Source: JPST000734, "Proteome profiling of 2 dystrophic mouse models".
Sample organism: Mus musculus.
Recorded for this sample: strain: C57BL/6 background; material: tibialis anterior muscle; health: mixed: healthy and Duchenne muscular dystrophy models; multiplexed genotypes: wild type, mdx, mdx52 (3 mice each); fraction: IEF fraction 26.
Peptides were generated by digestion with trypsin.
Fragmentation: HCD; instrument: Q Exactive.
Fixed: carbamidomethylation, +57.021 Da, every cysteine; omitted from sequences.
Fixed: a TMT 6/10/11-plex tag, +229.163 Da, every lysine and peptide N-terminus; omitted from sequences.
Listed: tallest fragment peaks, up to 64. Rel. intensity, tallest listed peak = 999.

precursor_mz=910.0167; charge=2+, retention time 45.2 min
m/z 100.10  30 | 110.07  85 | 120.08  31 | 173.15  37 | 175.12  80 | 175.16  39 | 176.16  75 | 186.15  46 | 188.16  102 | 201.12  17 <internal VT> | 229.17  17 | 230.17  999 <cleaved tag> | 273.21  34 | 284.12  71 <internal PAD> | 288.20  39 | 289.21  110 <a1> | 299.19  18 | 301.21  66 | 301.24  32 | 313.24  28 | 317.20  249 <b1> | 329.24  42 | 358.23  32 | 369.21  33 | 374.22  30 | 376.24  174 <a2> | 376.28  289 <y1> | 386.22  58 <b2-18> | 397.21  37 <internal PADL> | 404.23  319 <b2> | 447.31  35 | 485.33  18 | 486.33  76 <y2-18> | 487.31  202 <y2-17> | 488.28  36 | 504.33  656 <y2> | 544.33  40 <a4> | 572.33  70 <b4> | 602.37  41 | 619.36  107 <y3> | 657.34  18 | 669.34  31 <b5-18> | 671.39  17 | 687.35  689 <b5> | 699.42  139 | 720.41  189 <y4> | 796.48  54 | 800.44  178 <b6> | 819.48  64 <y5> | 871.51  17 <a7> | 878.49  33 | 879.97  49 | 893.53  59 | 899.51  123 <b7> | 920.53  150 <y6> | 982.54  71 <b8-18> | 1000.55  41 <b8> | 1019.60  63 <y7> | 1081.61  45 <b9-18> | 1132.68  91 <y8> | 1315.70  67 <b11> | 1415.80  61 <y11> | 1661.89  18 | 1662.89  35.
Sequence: SSPADLVTVTDQK
Confidence: confident
Calculated monoisotopic mass: 1818.0140 Da
Matched intensity: 79%
Backbone bonds with an ion: 11 of 12
From protein: Inositol monophosphatase 1 (Impa1, O55023)
Residues: 37-49
Residues whose order the peaks leave open: P3-A4